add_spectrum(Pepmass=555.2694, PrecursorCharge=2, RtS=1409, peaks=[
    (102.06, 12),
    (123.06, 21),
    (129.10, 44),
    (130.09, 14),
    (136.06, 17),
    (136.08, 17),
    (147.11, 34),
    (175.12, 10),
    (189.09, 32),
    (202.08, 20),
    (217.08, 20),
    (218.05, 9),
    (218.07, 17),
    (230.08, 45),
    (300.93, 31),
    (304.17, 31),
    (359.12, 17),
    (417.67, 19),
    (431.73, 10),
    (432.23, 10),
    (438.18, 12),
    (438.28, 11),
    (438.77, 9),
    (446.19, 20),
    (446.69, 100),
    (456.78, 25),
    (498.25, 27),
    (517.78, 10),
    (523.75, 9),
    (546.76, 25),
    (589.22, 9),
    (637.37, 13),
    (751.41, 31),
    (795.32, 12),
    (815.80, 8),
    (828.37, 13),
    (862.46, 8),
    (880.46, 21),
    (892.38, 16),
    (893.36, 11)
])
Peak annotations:
- 102.06: imm E
- 129.10: y_1-H2O
- 130.09: y_1-NH3
- 136.08: imm Y
- 147.11: y_1
- 202.08: a_2
- 230.08: b_2
- 359.12: b_3
- 431.73: y_7-H2O^2+
- 432.23: y_7-NH3^2+
- 438.28: y_3
- 498.25: y_8^2+
- 546.76: precursor-NH3^2+
- 637.37: y_5
- 751.41: y_6
- 862.46: y_7-H2O
- 880.46: y_7
Ranked matches: {"NDENAQYKK": "99%"}
Modifications: none | Calculated mass: 1108.5149 Da | Precursor mass error: +8.4 ppm | Explained intensity: 44% | Bonds covered: 6 of 8 | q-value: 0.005 | Protein: UDP-N-acetylmuramate--alanine ligase (KII88_01035, A0AB35FX59) | Organism: Leuconostoc gelidum | Neutral mass: 1108.524 Da | Specificity: one end was not made by the enzyme | Stretches of unproven order: A5-Q6, Y7-K8

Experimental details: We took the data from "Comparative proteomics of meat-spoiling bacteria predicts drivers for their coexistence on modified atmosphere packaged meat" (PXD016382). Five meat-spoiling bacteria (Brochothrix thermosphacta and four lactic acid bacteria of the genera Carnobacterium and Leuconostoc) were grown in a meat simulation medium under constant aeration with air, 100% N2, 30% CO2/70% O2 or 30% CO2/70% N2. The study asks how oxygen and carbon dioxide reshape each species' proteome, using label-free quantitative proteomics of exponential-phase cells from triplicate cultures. Experimental condition: material: bacterial cells; medium: meat simulation medium; time: exponential growth phase. Proteins were subjected to digestion with trypsin. Instrument = Q Exactive HF-X; fragmentation = HCD.